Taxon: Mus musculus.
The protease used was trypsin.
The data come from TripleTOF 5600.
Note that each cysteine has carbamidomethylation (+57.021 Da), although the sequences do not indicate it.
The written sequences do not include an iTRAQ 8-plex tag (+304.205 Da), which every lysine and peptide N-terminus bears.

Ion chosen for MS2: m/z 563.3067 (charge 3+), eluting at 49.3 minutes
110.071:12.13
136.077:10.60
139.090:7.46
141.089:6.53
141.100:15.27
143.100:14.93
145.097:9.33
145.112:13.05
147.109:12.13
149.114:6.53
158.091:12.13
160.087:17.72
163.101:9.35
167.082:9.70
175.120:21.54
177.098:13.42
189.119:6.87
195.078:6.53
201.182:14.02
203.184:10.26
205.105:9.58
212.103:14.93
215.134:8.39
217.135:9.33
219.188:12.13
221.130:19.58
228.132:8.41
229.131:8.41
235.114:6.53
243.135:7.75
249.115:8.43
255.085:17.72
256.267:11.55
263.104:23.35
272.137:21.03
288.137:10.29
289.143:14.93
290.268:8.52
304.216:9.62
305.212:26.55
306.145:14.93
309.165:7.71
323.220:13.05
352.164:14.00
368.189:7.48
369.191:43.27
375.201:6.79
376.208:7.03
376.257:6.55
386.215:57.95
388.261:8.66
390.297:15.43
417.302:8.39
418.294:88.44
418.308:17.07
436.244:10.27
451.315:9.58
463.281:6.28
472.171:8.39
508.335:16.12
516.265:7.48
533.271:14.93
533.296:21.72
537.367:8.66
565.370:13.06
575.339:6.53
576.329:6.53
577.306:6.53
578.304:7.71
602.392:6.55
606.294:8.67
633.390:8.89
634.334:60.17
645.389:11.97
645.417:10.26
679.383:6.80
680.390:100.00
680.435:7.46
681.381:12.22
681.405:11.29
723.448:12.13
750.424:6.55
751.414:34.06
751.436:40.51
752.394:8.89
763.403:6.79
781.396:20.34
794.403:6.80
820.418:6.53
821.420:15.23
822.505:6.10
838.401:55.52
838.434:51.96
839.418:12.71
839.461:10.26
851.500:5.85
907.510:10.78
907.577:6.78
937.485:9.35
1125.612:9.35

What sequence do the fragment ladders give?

At charge 3+, a precursor m/z of 563.3067 gives a neutral mass of 1686.898 Da.

The y-ion series, read from the C-terminus, with a start of 19.018 (water plus a proton):
y1 175.120: +156.102 = R
y3 386.215: +211.095 = a gap, perhaps N + P
y5 634.334: +248.119 = a gap, perhaps F + T
y6 781.396: +147.062 = F
y7 838.434: +57.038 = G
y8 937.485: +99.051 = V
Step from the last y ion to MH+: 750.42 = a stretch that the mass alone does not identify

b-ion ladder, read starting at the N-terminus, from a single proton (1.007):
b1 418.294: +417.287 = L/I with the terminal +304.21
b2 565.370: +147.076 = F
b3 680.390: +115.020 = D
b4 751.436: +71.046 = A
b6 907.510: +156.074 = a gap, perhaps G + V

Combined: LFDAVGF[248.119][211.095]R. These steps give only the mass of each gap. L = Leu or Ile.

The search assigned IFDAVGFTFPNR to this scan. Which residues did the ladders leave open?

248.119 = TF (calculated 248.116)
211.095 = PN (calculated 211.096)
Calculated mass 1686.904 Da; observed 1686.898 Da.

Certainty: 0.99
Fragment matches: b3 (680.390) | b1 (418.294) | y5 (634.334) | y3 (386.215) | y7 (838.434) | y3-NH3 (369.191) | b4 (751.436) | cleaved tag (305.212) | y1 (175.120) | y2-NH3 (272.137) | y6 (781.396) | a1 (390.297) | int GFT (306.145) | b2 (565.370) | y1-NH3 (158.091) | b6 (907.510) | int GFT-H2O (288.137) | y8 (937.485) | a2 (537.367) | y4-NH3 (516.265) | int AVGF (375.201) | y6-H2O (763.403) | y7-H2O (820.418)